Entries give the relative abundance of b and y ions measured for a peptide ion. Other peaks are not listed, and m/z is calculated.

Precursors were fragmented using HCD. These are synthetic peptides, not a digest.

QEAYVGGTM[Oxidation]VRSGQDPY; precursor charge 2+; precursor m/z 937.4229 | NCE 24
182.081 [1] <y1>
258.108 [29] <b2>
279.134 [79] <y2>
329.146 [40] <b3>
394.161 [20] <y3>
492.209 [34] <b4>
522.219 [1] <y4>
579.241 [1] <y5>
591.277 [21] <b5>
642.288 [3] <y12(2+)>
648.299 [5] <b6>
648.306 [5] <b12(2+)>
666.273 [5] <y6>
691.822 [10] <y13(2+)>
705.320 [3] <b7>
740.846 [2] <b14(2+)>
773.354 [7] <y14(2+)>
798.360 [22] <b15(2+)>
806.368 [2] <b8>
808.872 [7] <y15(2+)>
822.374 [21] <y7>
846.886 [3] <b16(2+)>
921.442 [11] <y8>
953.403 [2] <b9>
1052.472 [4] <b10>
1068.478 [9] <y9>
1169.526 [8] <y10>
1208.573 [5] <b11>
1226.547 [21] <y11>
1283.568 [100] <y12>
1382.637 [31] <y13>
1480.685 [4] <b14>
1545.700 [10] <y14>
1595.712 [15] <b15>
1616.737 [8] <y15>

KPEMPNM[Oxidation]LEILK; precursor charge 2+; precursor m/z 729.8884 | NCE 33
147.113 [95] <y1>
226.155 [64] <b2>
260.197 [100] <y2>
349.171 [3] <b6(2+)>
355.198 [25] <b3>
373.281 [32] <y3>
422.688 [35] <b7(2+)>
479.230 [14] <b8(2+)>
486.238 [66] <b4>
487.273 [13] <y8(2+)>
502.324 [17] <y4>
543.752 [37] <b9(2+)>
552.793 [14] <y9(2+)>
600.294 [10] <b10(2+)>
615.408 [9] <y5>
656.836 [6] <b11(2+)>
665.841 [60] <y11(2+)>
697.334 [14] <b6>
762.443 [3] <y6>
844.369 [15] <b7>
876.486 [6] <y7>
957.453 [11] <b8>
973.539 [90] <y8>
1086.496 [60] <b9>
1104.579 [35] <y9>
1199.580 [47] <b10>
1233.622 [28] <y10>
1312.664 [22] <b11>
1330.675 [43] <y11>

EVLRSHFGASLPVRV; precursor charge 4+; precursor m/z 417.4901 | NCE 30
118.086 [11] <y1>
229.118 [4] <b2>
235.658 [45] <y4(2+)>
274.187 [14] <y2>
361.701 [8] <b6(2+)>
371.235 [20] <y7(2+)>
373.256 [29] <y3>
435.235 [7] <b7(2+)>
463.746 [32] <b8(2+)>
470.309 [100] <y4>
499.264 [24] <b9(2+)>
542.780 [26] <b10(2+)>
585.325 [1] <y11(2+)>
585.336 [1] <b5>
722.394 [18] <b6>
869.463 [3] <b7>

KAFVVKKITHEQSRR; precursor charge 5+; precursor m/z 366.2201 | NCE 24
175.119 [8] <y1>
200.139 [1] <b2>
271.476 [15] <y6(3+)>
273.659 [9] <y4(2+)>
305.158 [4] <y7(3+)>
338.180 [53] <y5(2+)>
342.853 [7] <y8(3+)>
347.208 [9] <b3>
384.913 [4] <b10(3+)>
385.551 [38] <y9(3+)>
406.710 [41] <y6(2+)>
428.249 [100] <y10(3+)>
446.276 [18] <b4>
457.234 [28] <y7(2+)>
461.272 [53] <y11(3+)>
494.295 [71] <y12(3+)>
513.776 [34] <y8(2+)>
543.318 [20] <y13(3+)>
545.345 [2] <b5>
577.823 [34] <y9(2+)>
641.871 [9] <y10(2+)>
691.405 [2] <y11(2+)>

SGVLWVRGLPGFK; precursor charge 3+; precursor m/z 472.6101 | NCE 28
145.061 [7] <b2>
147.113 [4] <y1>
224.631 [1] <y4(2+)>
244.129 [11] <b3>
294.181 [2] <y2>
351.203 [1] <y3>
357.213 [1] <b4>
387.735 [2] <y7(2+)>
437.269 [7] <y8(2+)>
448.255 [10] <y4>
530.309 [45] <y9(2+)>
543.293 [1] <b5>
586.851 [100] <y10(2+)>
618.361 [1] <y6>
636.385 [32] <y11(2+)>
664.896 [35] <y12(2+)>
774.462 [1] <y7>
855.484 [1] <b8>
873.531 [1] <y8>
1059.610 [1] <y9>

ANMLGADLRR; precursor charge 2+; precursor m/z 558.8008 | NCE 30
175.119 [91] <y1>
186.087 [100] <b2>
317.128 [80] <b3>
344.198 [9] <y6(2+)>
400.741 [22] <y7(2+)>
430.212 [8] <b4>
444.304 [56] <y3>
466.261 [44] <y8(2+)>
487.233 [5] <b5>
523.282 [25] <y9(2+)>
673.297 [11] <b7>
687.390 [47] <y6>
800.474 [16] <y7>
942.483 [38] <b9>

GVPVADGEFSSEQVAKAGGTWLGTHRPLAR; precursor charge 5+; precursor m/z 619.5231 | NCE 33
157.097 [34] <b2>
175.119 [29] <y1>
254.150 [13] <b3>
340.874 [8] <y9(3+)>
353.218 [7] <b4>
375.230 [4] <y6(2+)>
454.265 [74] <y8(2+)>
456.293 [8] <y4>
510.807 [43] <y9(2+)>
539.282 [6] <b6>
540.974 [21] <y15(3+)>
564.653 [36] <y16(3+)>
596.304 [12] <b7>
597.676 [24] <y17(3+)>
603.846 [33] <y10(2+)>
640.362 [45] <y18(3+)>
682.881 [14] <y12(2+)>
683.376 [44] <y19(3+)>
711.392 [70] <y13(2+)>
712.387 [98] <y20(3+)>
741.398 [100] <y21(3+)>
746.910 [92] <y14(2+)>
790.421 [35] <y22(3+)>
810.958 [32] <y15(2+)>
846.476 [56] <y16(2+)>
852.442 [19] <y24(3+)>
890.784 [10] <y25(3+)>
896.010 [16] <y17(2+)>
914.463 [25] <y26(3+)>
960.040 [8] <y18(2+)>

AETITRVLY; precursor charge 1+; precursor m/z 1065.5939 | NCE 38
182.081 [11] <y1>
201.087 [63] <b2>
295.165 [6] <y2>
302.135 [100] <b3>
415.219 [21] <b4>
516.266 [12] <b5>
550.335 [12] <y4>
651.382 [14] <y5>
672.367 [64] <b6>
764.466 [8] <y6>
771.436 [16] <b7>
865.514 [35] <y7>
884.520 [13] <b8>

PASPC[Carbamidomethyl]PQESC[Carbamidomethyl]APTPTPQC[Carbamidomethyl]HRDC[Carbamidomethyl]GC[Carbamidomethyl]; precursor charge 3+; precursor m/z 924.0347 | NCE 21
169.097 [27] <b2>
256.129 [68] <b3>
513.213 [18] <b5>
595.218 [21] <y9(2+)>
694.269 [23] <y11(2+)>
793.319 [16] <y13(2+)>
828.837 [8] <y14(2+)>
952.369 [10] <y16(2+)>
1129.446 [67] <y19(2+)>
1189.430 [12] <y9>
1209.461 [18] <y20(2+)>
1257.987 [100] <y21(2+)>
1301.503 [26] <y22(2+)>
1337.022 [10] <y23(2+)>
1383.567 [13] <b13>

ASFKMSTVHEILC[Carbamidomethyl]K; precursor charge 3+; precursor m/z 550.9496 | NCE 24
147.113 [17] <y1>
307.143 [16] <y2>
400.210 [100] <y6(2+)>
449.744 [11] <y7(2+)>
495.247 [49] <b9(2+)>
533.312 [16] <y4>
543.784 [32] <y9(2+)>
559.769 [61] <b10(2+)>
609.305 [68] <y10(2+)>
616.311 [16] <b11(2+)>
662.354 [70] <y5>
672.853 [35] <b12(2+)>
673.352 [65] <y11(2+)>
746.886 [44] <y12(2+)>
752.868 [14] <b13(2+)>
753.360 [51] <b7>
799.413 [38] <y6>
852.428 [56] <b8>

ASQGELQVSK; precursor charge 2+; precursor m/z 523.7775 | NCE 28
147.113 [6] <y1>
159.076 [15] <b2>
234.145 [24] <y2>
287.135 [3] <b3>
287.682 [1] <y5(2+)>
333.213 [17] <y3>
344.156 [4] <b4>
444.743 [30] <y8(2+)>
461.272 [14] <y4>
473.199 [2] <b5>
488.259 [15] <y9(2+)>
574.356 [21] <y5>
586.283 [2] <b6>
703.398 [12] <y6>
714.342 [2] <b7>
760.420 [100] <y7>
813.410 [2] <b8>
888.479 [16] <y8>
900.442 [1] <b9>
975.511 [3] <y9>

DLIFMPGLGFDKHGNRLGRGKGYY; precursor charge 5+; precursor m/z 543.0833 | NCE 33
182.081 [6] <y1>
229.118 [38] <b2>
342.202 [10] <b3>
345.145 [1] <y2>
457.248 [1] <y8(2+)>
459.909 [6] <y12(3+)>
489.271 [2] <b4>
491.252 [1] <b13(3+)>
502.608 [7] <y13(3+)>
540.950 [1] <y14(3+)>
587.282 [5] <y5>
589.973 [2] <y15(3+)>
592.320 [1] <y10(2+)>
608.980 [14] <y16(3+)>
620.311 [1] <b5>
620.831 [6] <y11(2+)>
638.001 [4] <b17(3+)>
646.675 [11] <y17(3+)>
665.682 [26] <y18(3+)>
689.360 [11] <y12(2+)>
698.033 [100] <y19(3+)>
736.374 [1] <b13(2+)>
741.713 [7] <y20(3+)>
753.408 [11] <y13(2+)>
790.736 [1] <y21(3+)>
810.921 [5] <y14(2+)>
884.456 [3] <y15(2+)>
912.966 [15] <y16(2+)>
913.489 [13] <y8>
956.499 [1] <b17(2+)>
969.508 [4] <y17(2+)>
998.019 [12] <y18(2+)>
1046.545 [6] <y19(2+)>

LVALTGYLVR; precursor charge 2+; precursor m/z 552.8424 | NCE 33
175.119 [22] <y1>
213.160 [65] <b2>
274.187 [4] <y2>
284.197 [45] <b3>
387.271 [2] <y3>
397.281 [3] <b4>
550.335 [4] <y4>
607.356 [30] <y5>
708.404 [63] <y6>
821.488 [30] <y7>
892.525 [100] <y8>
991.594 [5] <y9>